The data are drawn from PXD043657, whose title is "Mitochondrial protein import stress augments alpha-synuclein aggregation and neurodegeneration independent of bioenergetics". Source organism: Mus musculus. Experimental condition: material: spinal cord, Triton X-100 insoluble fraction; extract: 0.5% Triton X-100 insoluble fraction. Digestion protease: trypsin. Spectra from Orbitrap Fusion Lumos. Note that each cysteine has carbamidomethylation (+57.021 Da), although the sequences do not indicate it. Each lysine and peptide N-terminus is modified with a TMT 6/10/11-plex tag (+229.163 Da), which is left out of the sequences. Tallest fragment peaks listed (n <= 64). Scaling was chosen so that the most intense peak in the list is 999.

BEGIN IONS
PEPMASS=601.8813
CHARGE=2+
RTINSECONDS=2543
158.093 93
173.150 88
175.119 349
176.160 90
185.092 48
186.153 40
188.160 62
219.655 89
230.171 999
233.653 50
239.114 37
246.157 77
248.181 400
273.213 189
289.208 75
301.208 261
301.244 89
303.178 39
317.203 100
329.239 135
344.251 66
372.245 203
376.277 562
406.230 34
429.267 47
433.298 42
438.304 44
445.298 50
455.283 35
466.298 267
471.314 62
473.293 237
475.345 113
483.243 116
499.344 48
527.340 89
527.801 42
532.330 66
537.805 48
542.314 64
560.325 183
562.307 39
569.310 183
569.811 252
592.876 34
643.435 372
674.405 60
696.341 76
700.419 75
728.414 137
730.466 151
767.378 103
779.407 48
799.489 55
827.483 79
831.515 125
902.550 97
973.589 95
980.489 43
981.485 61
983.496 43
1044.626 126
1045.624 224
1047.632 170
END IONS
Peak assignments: 376.277 is y1 +K, 475.345 is y2 +V, 643.435 is y4 +PA, 730.466 is y5 +S, 831.515 is y6 +T, 902.550 is y7 +A, 301.208 is b1 +A, 372.245 is b2 +A, 473.293 is b3 +T, 560.325 is b4 +S, 728.414 is b6 +PA, 827.483 is b7 +V, 455.283 is b3-H2O, 542.314 is b4-H2O, 273.213 is a1, 344.251 is a2, 445.298 is a3, 532.330 is a4, 700.419 is a6, 799.489 is a7, 592.876 is p-H2O²⁺, 230.171 is tag ion
Leading candidate: AATSPAVK, probability 99%
Monoisotopic mass: 1201.7436 Da; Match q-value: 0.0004; Measured neutral mass: 1201.748 Da; Peptide ends: one end was not made by the enzyme; Stretches of unproven order: P5-A6